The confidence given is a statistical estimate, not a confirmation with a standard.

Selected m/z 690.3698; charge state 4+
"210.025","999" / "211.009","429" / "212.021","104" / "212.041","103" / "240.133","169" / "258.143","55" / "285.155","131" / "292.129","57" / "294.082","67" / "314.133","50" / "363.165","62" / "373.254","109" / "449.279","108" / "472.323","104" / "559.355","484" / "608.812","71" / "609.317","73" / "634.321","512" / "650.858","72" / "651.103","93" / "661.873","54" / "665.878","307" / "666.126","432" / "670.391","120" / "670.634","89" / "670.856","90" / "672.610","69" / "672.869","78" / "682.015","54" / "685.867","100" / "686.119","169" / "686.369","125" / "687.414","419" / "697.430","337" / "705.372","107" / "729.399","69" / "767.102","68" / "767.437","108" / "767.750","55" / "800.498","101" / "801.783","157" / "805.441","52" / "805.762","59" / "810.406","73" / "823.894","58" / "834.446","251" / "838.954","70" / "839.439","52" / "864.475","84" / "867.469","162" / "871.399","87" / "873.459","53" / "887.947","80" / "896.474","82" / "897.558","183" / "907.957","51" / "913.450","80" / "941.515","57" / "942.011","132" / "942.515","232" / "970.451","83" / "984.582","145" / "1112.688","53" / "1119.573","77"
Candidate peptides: {"ASVSDLS(+79.97)PRERSPALKSPLQSVVVR": "55%", "ASVSDLSPRERS(+79.97)PALKSPLQSVVVR": "35%", "ASVS(+79.97)DLSPRERSPALKSPLQSVVVR": "5%"}
The fragments leave the site open.
Protein's organism: Mus musculus | Observed mass: 2757.450 Da
Marked peaks under the best match: 634.321 b12-H3PO4(2+); 559.355 y5; 666.126 precursor-H3PO4(4+) iso1; 687.414 y6; 697.430 y13(2+); 665.878 precursor-H3PO4(4+); 834.446 y22(3+); 897.558 y8; 240.133 b3-H2O; 686.119 precursor-NH3(4+); 867.469 y23(3+); 984.582 y9; 686.369 precursor-NH3(4+) iso1; 670.391 y6-NH3; 373.254 y3; 449.279 y8(2+); 767.437 y20(3+) iso1; 472.323 y4; 800.498 y7; 685.867 precursor-H2O(4+); 651.103 y23(4+) iso1; 896.474 y24(3+); 887.947 b16(2+); 672.869 y24(4+) iso1; 650.858 y23(4+); 838.954 b16-H3PO4(2+); 672.610 y24(4+); 729.399 y19(3+); 767.102 y20(3+); 805.762 y21(3+) iso1; 823.894 b15(2+); 258.143 b3; 1112.688 y10; 805.441 y21(3+)

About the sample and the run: The sample was obtained from Mus musculus. Recorded for this sample: strain: E14TG2a embryonic stem cells; material: nuclear extract; genotype: 3xHA-E2F6 expressing; treatment: anti-HA immunoprecipitation. Measured on Q Exactive Plus.